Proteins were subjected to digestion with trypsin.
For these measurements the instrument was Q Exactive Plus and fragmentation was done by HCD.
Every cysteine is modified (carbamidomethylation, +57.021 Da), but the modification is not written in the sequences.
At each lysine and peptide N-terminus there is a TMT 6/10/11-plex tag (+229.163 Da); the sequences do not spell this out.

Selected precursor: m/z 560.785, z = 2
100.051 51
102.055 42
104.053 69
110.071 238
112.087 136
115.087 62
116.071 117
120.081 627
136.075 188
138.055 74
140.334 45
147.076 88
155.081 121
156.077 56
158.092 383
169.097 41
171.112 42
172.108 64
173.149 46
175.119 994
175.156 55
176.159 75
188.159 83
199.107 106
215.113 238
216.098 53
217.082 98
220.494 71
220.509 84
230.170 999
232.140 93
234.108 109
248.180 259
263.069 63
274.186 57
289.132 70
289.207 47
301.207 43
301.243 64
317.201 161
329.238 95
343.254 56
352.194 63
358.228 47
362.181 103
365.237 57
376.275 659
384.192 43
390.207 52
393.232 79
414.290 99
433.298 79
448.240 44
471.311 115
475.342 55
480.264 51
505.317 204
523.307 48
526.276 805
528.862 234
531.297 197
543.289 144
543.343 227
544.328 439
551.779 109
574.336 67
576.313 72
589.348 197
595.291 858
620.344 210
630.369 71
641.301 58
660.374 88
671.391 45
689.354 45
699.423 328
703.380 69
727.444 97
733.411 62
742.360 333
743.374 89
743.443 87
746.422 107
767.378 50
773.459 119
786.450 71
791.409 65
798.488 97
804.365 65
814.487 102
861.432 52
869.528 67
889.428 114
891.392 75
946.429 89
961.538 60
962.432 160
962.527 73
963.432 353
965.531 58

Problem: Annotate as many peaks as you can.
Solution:
  230.170 whole tag
  175.119 y1
  595.291 b3
  526.276 y4
  120.081 immonium F
  158.092 y1-NH3
  742.360 b4
  215.113 y2-NH3
  136.075 immonium Y
  317.201 b1
  112.087 immonium R-NH3
  889.428 b5
  551.779 precursor-H2O++
  362.181 y3-NH3
  232.140 y2
  804.365 y6
  641.301 y5
  861.432 a5
  480.264 b2
  289.207 a1

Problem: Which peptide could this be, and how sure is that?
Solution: SYDFFGR [0.99]

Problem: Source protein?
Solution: Multidrug efflux RND transporter permease subunit (E8L03_11760, A0ABX6NG15), residues 275 to 281; number of other genes with the same peptide: 1.

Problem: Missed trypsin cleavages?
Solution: There are none.

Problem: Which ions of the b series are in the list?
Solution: b1, b2, b3, b4 and b5.

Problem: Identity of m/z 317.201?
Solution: The annotation at m/z 317.201 is b1, which stands for the first residue (S), charge 1+.